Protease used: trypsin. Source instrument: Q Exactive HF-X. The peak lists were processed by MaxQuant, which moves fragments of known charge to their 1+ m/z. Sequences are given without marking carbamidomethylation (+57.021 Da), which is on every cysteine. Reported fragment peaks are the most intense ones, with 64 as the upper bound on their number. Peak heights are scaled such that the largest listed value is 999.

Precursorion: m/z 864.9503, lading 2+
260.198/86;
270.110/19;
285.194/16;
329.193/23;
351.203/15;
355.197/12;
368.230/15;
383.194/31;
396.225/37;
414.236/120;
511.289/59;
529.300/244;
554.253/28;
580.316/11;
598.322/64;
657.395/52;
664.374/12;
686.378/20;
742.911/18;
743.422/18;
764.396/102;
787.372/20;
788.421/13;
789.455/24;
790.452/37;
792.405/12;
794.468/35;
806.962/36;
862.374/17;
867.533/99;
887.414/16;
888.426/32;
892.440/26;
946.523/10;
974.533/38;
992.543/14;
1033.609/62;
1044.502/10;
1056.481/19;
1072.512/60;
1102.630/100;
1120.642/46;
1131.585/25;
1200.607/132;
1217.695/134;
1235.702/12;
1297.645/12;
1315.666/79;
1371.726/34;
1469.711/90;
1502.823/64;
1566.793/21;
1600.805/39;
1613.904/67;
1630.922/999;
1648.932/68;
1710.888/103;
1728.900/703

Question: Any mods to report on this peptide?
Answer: Yes, it carries phosphorylation on S8.

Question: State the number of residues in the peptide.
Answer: 16 residues.

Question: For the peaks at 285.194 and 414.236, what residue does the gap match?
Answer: The gap amounts to 129.042; the matching residue is glutamate (E) at residue mass 129.043.

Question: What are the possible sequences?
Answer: KGVEPSPS[Phospho]PIKPGDIK [very strong, 99%]

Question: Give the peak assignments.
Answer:
260.198	y2
270.110	internal PGD
285.194	b3
383.194	internal GVEP
396.225	b4-H2O
414.236	b4
511.289	b5
529.300	y5
580.316	b6-H2O
598.322	b6
657.395	y6
742.911	b15-H3PO4^2+
764.396	b8-H3PO4
862.374	b8
867.533	y8
974.533	b10-H3PO4
1033.609	y10-H3PO4
1072.512	b10
1102.630	b11-H3PO4
1120.642	y11-H3PO4
1131.585	y10
1200.607	b11
1217.695	y12-H3PO4
1315.666	y12
1371.726	b14-H3PO4
1469.711	b14
1502.823	y15-H3PO4
1600.805	y15
1728.900	p

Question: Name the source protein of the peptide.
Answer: Ubiquitin recognition factor in ER-associated degradation protein 1 (UFD1, Q92890), residues 240 to 255.

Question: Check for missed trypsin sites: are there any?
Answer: The number of missed sites is 1: after K1.